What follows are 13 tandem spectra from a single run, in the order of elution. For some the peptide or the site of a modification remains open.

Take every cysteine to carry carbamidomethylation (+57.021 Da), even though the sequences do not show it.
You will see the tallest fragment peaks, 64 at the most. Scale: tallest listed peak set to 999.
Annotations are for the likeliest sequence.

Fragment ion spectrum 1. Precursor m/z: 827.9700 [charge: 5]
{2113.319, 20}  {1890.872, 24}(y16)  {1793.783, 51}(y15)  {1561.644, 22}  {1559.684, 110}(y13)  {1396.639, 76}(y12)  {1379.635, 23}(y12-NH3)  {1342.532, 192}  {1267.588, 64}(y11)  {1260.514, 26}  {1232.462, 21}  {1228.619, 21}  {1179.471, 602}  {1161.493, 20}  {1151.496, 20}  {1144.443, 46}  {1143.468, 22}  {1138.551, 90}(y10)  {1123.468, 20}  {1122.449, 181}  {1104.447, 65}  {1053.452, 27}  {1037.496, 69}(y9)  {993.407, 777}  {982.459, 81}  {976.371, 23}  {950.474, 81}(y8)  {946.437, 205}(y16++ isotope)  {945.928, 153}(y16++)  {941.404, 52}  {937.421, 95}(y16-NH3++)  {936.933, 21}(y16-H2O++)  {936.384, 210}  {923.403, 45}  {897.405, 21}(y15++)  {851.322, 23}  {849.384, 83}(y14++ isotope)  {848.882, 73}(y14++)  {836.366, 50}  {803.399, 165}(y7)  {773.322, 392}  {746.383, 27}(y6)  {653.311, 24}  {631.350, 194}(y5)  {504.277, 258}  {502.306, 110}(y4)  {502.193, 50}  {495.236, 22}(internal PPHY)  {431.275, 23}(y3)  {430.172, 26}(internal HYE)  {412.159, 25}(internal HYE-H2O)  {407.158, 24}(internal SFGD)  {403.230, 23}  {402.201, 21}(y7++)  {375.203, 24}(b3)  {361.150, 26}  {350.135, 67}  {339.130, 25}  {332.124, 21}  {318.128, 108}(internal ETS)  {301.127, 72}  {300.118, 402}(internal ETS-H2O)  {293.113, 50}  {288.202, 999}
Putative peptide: FQVSVINENHESSAAADDNTDPPHYEETSFGDEAQKR isolated at M+1
Probability: 80%

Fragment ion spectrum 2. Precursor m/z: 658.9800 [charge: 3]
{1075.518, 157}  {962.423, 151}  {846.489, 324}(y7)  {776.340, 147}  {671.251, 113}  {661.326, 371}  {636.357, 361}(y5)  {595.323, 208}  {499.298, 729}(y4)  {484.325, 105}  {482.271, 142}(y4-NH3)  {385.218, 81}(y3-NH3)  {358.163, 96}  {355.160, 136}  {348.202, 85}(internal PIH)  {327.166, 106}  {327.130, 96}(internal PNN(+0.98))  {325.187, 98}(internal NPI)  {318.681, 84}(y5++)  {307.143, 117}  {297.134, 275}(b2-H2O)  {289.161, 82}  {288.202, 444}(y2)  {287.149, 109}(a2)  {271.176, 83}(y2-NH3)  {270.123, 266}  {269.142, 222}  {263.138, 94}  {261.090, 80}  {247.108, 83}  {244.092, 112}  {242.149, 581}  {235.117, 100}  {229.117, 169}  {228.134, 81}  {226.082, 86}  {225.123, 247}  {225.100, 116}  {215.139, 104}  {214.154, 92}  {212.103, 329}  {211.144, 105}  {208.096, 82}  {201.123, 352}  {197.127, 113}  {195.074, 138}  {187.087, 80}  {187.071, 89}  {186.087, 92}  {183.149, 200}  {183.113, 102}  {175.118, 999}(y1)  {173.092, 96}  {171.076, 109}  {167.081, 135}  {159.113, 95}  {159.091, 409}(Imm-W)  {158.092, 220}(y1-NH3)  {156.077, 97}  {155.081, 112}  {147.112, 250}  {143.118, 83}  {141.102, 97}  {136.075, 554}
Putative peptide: QWMENPNN(+0.98)NPIHPNLR
Probability: 25%
Runners-up: QWMENPN(+0.98)NNPIHPNLR - 25%; QWMENPNNN(+0.98)PIHPNLR - 20%; QWMEN(+0.98)PNNNPIHPNLR - 10%

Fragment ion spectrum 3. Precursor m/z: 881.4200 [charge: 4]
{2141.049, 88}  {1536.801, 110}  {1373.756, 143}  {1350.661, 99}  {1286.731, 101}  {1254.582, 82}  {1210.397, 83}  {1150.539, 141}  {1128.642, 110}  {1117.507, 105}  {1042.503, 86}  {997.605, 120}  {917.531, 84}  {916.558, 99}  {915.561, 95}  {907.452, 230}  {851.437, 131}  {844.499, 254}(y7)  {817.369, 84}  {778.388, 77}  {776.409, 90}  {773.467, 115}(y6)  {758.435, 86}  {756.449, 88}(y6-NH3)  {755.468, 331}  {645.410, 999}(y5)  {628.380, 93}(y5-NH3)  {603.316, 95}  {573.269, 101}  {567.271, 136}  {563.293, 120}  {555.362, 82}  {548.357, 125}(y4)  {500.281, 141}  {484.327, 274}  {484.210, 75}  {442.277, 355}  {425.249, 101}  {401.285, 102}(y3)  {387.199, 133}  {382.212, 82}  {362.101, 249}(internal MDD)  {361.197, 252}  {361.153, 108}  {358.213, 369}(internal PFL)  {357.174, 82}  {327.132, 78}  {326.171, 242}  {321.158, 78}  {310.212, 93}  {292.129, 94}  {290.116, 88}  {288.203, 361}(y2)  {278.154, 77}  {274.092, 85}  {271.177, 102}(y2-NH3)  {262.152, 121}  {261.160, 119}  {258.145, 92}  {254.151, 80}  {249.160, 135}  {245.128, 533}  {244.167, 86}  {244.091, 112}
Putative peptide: VTMDDFLTAHHEMGHIQYDMAYAAQPFLLR isolated at M+1
Probability: 60%

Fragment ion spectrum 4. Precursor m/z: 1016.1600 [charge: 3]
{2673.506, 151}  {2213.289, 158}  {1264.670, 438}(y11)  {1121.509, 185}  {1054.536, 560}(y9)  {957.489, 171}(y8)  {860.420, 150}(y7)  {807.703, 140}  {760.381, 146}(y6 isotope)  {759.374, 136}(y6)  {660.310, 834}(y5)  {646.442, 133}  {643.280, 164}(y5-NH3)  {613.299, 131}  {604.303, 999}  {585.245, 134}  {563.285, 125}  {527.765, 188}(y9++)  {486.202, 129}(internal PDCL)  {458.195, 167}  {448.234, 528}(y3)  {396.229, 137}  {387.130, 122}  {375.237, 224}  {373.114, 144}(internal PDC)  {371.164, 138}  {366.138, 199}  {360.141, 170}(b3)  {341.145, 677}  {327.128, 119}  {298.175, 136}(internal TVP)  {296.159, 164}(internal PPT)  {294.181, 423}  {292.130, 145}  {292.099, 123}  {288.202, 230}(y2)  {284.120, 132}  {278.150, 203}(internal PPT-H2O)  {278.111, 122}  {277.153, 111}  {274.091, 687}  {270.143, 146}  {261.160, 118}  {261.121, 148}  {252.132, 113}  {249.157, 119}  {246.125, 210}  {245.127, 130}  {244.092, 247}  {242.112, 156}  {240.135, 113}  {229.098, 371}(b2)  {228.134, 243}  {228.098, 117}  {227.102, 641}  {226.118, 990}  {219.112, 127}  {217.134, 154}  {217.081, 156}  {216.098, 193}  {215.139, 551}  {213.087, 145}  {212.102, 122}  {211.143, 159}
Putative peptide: MPMWSSYTVPQLGDTSPLPPTVPDCLR isolated at M+1
Probability: 90%
Stretches of unproven order: M1-P2, W4-S16, P17-L18, P23-D24, L26-R27

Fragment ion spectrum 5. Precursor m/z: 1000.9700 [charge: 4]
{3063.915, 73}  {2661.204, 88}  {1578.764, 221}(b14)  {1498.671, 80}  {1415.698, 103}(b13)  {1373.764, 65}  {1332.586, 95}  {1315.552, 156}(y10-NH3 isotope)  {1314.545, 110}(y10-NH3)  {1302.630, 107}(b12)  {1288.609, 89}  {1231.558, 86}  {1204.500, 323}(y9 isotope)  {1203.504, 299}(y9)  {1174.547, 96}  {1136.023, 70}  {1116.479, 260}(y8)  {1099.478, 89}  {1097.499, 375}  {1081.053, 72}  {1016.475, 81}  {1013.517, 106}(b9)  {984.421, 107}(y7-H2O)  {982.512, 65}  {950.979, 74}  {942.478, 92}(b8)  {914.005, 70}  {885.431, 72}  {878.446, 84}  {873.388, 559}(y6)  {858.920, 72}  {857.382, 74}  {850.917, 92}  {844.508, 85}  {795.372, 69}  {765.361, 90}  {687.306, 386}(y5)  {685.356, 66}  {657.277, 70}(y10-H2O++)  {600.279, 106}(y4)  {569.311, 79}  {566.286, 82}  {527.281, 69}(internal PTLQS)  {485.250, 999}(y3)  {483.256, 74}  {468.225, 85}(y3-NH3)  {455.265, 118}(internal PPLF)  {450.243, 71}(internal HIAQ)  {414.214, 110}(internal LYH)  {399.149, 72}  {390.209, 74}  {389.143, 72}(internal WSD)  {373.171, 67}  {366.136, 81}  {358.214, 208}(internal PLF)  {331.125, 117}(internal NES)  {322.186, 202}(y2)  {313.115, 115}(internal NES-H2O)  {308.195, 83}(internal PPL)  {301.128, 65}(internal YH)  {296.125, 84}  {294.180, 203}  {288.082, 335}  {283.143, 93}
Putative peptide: KPPLFNMNAMSALYHIAQNESPTLQSNEWSDYFR isolated at M+1
Probability: 30%
Runners-up: KPPLFNMNAMSALYHIAQN(+0.98)ESPTLQSNEWSDYFR - 20%; KPPLFNMNAMSALYHIAQ(+0.98)NESPTLQSNEWSDYFR - 20%; KPPLFNMNAMSALYHIAQNESPTLQ(+0.98)SNEWSDYFR - 15%

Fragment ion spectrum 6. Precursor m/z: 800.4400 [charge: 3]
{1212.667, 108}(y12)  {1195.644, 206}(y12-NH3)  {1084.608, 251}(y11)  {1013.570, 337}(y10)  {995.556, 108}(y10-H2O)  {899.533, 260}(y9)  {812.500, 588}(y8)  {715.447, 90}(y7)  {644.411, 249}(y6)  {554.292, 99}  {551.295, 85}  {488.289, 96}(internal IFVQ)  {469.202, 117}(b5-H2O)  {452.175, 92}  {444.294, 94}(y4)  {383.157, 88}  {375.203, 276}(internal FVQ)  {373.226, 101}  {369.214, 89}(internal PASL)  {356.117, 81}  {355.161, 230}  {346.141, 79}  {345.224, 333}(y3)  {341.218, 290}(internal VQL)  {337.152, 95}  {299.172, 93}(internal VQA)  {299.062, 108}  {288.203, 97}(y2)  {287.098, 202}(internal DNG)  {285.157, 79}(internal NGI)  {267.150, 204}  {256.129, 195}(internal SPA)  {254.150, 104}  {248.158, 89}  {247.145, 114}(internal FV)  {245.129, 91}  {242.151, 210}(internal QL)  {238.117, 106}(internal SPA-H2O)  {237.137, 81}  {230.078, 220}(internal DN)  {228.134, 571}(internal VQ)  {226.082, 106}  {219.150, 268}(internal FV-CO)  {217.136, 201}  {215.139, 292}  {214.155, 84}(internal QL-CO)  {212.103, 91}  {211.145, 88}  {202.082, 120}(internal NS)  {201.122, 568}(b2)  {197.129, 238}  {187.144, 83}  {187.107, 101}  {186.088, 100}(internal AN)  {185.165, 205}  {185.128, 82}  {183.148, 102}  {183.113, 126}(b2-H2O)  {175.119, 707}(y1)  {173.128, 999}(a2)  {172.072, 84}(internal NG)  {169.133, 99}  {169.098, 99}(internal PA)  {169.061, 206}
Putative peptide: SIDNGIFVQLVQANSPASLVGLR isolated at M+1
Probability: 90%
Stretches of unproven order: S1-I2, D3-V11, S18-L19

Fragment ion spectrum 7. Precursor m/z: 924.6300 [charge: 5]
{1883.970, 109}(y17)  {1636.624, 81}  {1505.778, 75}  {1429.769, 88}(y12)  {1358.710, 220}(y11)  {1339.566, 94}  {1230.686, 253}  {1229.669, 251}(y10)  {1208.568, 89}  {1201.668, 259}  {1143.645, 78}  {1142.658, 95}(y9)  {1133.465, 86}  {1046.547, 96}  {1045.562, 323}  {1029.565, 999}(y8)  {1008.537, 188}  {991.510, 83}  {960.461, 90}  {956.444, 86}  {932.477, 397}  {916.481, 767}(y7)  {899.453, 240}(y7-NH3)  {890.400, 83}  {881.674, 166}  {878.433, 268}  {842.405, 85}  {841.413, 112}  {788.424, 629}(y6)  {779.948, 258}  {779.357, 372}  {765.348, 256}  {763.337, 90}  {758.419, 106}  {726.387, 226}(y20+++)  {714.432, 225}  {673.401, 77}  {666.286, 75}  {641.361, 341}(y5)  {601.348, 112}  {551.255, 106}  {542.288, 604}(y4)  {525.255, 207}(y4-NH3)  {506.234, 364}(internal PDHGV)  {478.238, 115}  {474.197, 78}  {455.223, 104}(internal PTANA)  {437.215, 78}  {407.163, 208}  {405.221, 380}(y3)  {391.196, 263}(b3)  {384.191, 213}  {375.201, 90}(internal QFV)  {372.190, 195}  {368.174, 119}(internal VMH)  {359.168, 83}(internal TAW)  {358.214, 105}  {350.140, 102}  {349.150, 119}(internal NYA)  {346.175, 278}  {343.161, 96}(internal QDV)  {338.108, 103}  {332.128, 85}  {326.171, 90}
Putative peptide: INYADEMQDVMHFNYTAWPDHGVPTANAAESILQFVHMVR isolated at M+1
Probability: 70%
Runners-up: INYADEMQDVMHFN(+0.98)YTAWPDHGVPTANAAESILQFVHMVR - 10%; INYADEMQ(+0.98)DVMHFNYTAWPDHGVPTANAAESILQFVHMVR - 10%

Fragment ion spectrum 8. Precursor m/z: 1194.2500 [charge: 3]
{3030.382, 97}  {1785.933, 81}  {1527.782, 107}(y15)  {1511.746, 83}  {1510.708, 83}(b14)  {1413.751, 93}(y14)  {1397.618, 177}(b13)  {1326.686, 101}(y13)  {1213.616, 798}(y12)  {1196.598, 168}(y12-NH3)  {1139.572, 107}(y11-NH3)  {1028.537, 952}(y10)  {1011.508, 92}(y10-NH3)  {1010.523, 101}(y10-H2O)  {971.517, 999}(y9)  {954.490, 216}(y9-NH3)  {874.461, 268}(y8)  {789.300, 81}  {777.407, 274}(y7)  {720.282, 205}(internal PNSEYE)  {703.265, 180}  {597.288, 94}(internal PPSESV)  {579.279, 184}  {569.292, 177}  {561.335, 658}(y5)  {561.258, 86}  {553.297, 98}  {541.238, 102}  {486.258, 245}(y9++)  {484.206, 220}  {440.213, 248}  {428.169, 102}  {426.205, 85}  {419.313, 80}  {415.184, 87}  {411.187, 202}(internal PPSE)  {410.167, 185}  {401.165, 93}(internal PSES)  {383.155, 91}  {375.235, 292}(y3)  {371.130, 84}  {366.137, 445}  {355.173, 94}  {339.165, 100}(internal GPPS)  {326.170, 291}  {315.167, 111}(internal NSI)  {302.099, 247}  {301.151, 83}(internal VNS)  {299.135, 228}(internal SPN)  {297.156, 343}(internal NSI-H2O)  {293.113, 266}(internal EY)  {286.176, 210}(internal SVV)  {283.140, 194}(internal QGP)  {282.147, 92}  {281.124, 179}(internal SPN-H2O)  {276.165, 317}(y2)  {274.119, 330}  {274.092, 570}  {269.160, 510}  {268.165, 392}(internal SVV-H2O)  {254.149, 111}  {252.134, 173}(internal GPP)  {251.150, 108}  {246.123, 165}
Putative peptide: YSIGGLSPNSEYEIWVSAVNSIGQGPPSESVVTR isolated at M+1
Probability: 45%
Runners-up: YSIGGLSPNSEYEIWVSAVN(+0.98)SIGQGPPSESVVTR - 40%

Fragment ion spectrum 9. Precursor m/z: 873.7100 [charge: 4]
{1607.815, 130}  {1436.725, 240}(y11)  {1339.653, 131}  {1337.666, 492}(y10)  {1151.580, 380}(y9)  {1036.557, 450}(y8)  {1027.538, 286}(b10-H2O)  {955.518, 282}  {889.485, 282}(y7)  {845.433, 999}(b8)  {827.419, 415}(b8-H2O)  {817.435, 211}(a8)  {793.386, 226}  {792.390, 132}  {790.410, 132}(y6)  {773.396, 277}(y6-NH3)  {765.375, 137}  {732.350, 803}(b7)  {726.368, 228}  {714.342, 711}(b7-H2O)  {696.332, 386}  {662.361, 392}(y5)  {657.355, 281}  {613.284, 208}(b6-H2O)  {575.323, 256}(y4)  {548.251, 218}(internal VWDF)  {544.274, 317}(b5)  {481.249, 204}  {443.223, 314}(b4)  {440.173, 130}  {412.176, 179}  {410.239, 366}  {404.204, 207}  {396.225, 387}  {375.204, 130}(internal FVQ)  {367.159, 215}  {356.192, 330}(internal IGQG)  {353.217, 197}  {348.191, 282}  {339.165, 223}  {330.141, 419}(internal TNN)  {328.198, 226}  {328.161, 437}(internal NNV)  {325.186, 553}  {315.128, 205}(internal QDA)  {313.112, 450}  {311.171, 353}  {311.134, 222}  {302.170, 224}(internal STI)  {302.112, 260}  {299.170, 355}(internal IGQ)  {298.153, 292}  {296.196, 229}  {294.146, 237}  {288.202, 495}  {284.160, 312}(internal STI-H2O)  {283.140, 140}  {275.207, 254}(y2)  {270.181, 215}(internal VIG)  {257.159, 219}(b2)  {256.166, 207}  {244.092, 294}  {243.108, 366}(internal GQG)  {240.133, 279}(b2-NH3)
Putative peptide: KQDATSTIISITNNVIGQGLVWDFVQSNWKK isolated at M+1
Probability: 65%
Runners-up: KQDATSTIISITN(+0.98)NVIGQGLVWDFVQSNWKK - 10%; KQDATSTIISITNN(+0.98)VIGQGLVWDFVQSNWKK - 10%; KQDATSTIISITNNVIGQ(+0.98)GLVWDFVQSNWKK - 5%

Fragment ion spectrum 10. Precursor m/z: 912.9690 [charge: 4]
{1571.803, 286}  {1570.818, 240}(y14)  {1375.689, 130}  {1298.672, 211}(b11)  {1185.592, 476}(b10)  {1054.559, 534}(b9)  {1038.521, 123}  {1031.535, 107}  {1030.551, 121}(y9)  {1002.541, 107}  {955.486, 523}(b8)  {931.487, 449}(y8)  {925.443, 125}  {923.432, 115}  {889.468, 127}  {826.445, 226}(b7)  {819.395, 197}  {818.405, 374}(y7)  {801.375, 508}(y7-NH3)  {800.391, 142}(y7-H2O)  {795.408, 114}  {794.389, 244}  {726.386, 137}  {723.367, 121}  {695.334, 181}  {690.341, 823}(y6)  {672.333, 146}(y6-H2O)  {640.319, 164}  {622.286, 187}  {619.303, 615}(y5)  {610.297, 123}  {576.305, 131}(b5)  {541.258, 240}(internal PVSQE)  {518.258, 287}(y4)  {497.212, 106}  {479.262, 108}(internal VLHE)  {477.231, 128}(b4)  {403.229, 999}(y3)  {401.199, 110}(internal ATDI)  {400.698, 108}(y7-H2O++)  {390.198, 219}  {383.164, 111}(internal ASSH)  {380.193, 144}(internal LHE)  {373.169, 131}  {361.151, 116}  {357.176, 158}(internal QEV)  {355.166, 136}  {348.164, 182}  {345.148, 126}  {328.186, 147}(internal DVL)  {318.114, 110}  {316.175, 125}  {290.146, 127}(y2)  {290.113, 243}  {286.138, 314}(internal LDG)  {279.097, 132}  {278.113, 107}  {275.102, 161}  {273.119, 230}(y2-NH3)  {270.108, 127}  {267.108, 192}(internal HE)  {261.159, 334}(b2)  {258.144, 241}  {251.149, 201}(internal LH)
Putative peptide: FLTDVLHEVMLLDGLASSHPVSQEVLQATDIDR
Probability: 99%
Stretches of unproven order: F1-L2, T3-D4, L6-H7, L12-H19, P20-E24, D32-R33

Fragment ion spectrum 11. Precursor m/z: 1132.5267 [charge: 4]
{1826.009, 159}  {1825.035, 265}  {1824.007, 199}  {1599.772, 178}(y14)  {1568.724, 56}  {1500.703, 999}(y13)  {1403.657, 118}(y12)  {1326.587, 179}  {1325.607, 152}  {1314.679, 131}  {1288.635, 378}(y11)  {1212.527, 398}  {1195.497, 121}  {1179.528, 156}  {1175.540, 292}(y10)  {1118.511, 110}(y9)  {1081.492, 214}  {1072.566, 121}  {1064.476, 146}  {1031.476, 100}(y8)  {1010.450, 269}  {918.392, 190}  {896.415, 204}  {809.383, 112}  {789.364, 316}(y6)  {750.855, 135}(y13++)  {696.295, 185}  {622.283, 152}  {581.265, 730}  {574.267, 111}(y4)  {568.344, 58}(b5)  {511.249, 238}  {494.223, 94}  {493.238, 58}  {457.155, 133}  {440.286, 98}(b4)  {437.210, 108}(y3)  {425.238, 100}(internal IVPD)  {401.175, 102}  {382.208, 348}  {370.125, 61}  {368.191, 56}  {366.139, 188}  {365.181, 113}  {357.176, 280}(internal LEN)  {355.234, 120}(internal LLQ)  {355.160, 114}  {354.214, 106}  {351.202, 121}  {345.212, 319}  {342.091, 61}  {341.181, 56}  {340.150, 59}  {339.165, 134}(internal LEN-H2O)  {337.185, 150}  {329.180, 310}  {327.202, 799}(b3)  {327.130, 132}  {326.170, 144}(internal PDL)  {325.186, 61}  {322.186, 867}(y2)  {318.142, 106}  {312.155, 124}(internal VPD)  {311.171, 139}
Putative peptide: NVLLQMEEEEDDDDGDIVLENLGQTIVPDLGSLESQHDFR
Probability: 90%
Stretches of unproven order: N1-L3, M6-I26, L33-E34, S35-Q36, F39-R40

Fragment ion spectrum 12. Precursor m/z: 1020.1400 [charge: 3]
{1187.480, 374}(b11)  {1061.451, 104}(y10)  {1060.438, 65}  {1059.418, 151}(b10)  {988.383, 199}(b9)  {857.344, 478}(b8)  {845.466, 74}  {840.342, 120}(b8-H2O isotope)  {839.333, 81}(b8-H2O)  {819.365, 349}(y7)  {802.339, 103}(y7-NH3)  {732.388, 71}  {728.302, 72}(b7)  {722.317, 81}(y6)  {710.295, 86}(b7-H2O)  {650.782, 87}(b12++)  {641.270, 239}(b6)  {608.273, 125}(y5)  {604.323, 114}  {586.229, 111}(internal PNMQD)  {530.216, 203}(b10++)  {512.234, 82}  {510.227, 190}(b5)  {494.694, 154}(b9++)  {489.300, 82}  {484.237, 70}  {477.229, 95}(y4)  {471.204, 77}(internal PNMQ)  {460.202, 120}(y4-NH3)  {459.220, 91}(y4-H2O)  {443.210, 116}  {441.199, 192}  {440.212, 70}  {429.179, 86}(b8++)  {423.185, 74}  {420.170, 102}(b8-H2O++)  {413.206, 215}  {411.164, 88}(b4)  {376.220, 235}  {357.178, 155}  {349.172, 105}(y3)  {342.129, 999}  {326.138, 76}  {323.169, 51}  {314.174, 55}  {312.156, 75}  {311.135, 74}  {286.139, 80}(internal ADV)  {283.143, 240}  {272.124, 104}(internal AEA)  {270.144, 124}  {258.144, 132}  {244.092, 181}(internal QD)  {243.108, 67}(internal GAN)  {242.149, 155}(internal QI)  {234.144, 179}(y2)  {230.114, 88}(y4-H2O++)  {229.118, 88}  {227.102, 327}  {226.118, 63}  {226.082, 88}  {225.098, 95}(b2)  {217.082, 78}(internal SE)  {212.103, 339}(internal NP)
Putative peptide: HSADVMSEMAQIAEALLQAGANPNMQDSK isolated at M+1
Probability: 90%
Stretches of unproven order: H1-S2, A3-D4, A13-A19, G20-N22, S28-K29

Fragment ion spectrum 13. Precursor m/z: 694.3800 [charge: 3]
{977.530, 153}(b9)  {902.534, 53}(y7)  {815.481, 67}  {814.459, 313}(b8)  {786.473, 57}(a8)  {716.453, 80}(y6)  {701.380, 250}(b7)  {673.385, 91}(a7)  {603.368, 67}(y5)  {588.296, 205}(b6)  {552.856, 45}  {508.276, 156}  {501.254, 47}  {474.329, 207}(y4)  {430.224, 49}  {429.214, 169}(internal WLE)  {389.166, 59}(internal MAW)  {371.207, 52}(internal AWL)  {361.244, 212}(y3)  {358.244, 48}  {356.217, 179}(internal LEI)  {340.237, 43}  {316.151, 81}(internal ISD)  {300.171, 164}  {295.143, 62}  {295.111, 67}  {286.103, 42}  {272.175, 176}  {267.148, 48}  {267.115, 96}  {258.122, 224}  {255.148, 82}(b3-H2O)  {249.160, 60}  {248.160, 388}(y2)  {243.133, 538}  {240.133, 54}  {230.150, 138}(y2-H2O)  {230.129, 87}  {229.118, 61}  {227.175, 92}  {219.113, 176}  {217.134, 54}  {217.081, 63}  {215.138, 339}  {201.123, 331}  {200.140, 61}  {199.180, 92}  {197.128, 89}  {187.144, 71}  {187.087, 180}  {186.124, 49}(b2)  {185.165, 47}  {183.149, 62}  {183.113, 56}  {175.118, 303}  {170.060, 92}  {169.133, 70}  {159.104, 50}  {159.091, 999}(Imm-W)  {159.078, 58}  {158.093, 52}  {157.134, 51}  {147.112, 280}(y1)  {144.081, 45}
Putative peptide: KGSISDLLYMAWLEILTK
Probability: 99%
Stretches of unproven order: K1-G2, S3-D6, M10-A11

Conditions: Derived from Homo sapiens. The study asks whether protein cargo in exosomes stays ubiquitylated, by profiling the proteome and ubiquitylation sites of human urinary exosomes. Exosome proteins were fractionated and analysed as a total proteome. Ubiquitin-remnant peptides were enriched by immunoprecipitation to map ubiquitylation sites and linkage types. Urinary exosomes isolated from human urine; proteins digested, peptides fractionated for deep proteome analysis; ubiquitin-remnant (K-GG) peptides enriched by immunoprecipitation; LC-MS/MS on Q Exactive. Recorded for this sample: material: urinary exosomes. Cleavage enzyme: trypsin. How were the ions fragmented? By HCD.